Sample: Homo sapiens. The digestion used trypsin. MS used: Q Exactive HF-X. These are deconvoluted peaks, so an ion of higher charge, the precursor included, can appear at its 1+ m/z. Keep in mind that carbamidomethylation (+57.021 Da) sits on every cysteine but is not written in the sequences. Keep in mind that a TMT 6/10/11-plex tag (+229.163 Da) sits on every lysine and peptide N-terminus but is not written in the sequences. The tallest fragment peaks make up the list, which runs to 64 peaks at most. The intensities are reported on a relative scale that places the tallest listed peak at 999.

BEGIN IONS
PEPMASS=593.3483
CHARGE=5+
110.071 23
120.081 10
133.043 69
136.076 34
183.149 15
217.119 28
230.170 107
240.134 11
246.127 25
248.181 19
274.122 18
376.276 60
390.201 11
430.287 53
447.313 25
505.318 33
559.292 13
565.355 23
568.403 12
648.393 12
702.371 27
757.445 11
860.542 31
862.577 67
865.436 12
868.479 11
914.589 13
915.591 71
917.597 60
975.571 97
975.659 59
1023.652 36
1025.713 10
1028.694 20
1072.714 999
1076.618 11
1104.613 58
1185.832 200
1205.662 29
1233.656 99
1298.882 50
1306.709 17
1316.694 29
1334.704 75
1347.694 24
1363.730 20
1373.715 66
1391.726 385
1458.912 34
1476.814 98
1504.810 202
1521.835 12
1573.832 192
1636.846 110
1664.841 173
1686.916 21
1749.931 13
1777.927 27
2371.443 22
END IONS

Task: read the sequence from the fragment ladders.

At charge 5+, a precursor m/z of 593.3483 gives a neutral mass of 2961.705 Da.

From the C-terminus, the y series, with water plus one proton (19.018) as its origin:
y1 376.276: +357.258 = K(+229.16)
y2 505.318: +129.042 = E
y3 862.577: +357.259 = K(+229.16)
y4 975.659: +113.082 = L/I
y5 1072.714: +97.055 = P
y7 1298.882: +226.168 = a mass that would fit L/I + L/I
y8 1458.912: +160.030 = C(+57.02)
From the last y ion to the whole peptide (MH+): 1503.80 = a gap that this step does not resolve

We read the b series from the N-terminus, starting from a proton (1.007):
b1 390.201: +389.194 = C(+57.02) with the terminal +229.16
b3 860.542: +470.341 = a gap that may be K(+229.16) + L/I (this step gives no order)
b4 975.571: +115.029 = D
b5 1104.613: +129.042 = E
b6 1233.656: +129.043 = E
b7 1334.704: +101.048 = T
b8 1391.726: +57.022 = G
b9 1504.810: +113.084 = L/I
b10 1664.841: +160.031 = C(+57.02)
b11 1777.927: +113.086 = L/I

Between the cleavages of b 1777.927 and y 1072.714, by the precursor mass: 113.08 = L/I

Putting the steps together: C[gap 470.341]DEETGLCLLPLKEK. This is not a full sequence. L is written for L/I.

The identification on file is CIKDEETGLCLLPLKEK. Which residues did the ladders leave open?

470.341: IK(+229.16), 470.342 by calculation
The peptide's calculated mass is 2961.705 Da.

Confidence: 0.99
Matched peaks: 133.043: C(cam) immonium; 230.170: whole tag; 246.127: internal-LC-CO; 274.122: internal-LC; 376.276: y1; 390.201: b1; 505.318: y2; 568.403: internal-PLK; 860.542: b3; 862.577: y3; 975.571: b4; 975.659: y4; 1072.714: y5; 1076.618: a5; 1104.613: b5; 1205.662: a6; 1233.656: b6; 1298.882: y7; 1306.709: a7; 1316.694: b7-H2O; 1334.704: b7; 1363.730: a8; 1373.715: b8-H2O; 1391.726: b8; 1458.912: y8; 1476.814: a9; 1504.810: b9; 1636.846: a10; 1664.841: b10; 1749.931: a11; 1777.927: b11